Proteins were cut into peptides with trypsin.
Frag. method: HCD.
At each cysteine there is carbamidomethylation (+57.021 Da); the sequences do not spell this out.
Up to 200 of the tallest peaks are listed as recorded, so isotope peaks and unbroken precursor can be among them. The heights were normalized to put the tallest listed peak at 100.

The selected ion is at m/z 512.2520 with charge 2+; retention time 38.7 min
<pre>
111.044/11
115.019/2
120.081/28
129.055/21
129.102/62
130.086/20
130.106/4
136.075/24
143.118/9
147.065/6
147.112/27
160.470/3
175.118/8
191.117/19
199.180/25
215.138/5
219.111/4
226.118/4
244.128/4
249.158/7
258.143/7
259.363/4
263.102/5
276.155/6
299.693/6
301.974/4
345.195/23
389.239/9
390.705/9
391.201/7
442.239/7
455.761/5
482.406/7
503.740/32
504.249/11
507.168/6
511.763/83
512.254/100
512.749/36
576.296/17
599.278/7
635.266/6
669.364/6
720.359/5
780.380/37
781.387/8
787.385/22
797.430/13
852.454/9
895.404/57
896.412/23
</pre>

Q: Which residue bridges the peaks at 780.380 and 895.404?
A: Difference 115.024, in line with asparagine (N) with deamidation (residue mass 115.027).

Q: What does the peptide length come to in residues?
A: Its length is 8 residues.

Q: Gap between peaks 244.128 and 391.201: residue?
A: The gap comes to 147.073. The residue that fits is phenylalanine (F), residue mass 147.068.

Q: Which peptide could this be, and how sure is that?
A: KN(deam)FEDLEK
Assignment confidence: 99%
Alternatives: nothing close

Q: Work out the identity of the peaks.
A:
147.112: y1
276.155: y2
389.239: y3
780.380: y6
895.404: y7
244.128: b2
391.201: b3
635.266: b5
129.102: y1-H2O
130.086: y1-NH3
258.143: y2-H2O
226.118: b2-H2O
503.740: precursor-NH3²⁺
512.254: precursor²⁺
507.168: int. N(deam)FED
120.081: imm(F)
130.106: y1-H2O iso1
781.387: y6 iso1
896.412: y7 iso1

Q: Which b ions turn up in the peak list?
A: b2, b3 and b5.

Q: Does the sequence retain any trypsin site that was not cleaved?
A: 1 missed: after K1.

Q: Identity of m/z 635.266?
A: m/z 635.266, ion b5, the first 5 residues (KNFED), charge 1+.

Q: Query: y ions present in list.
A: y1, y2, y3, y6 and y7.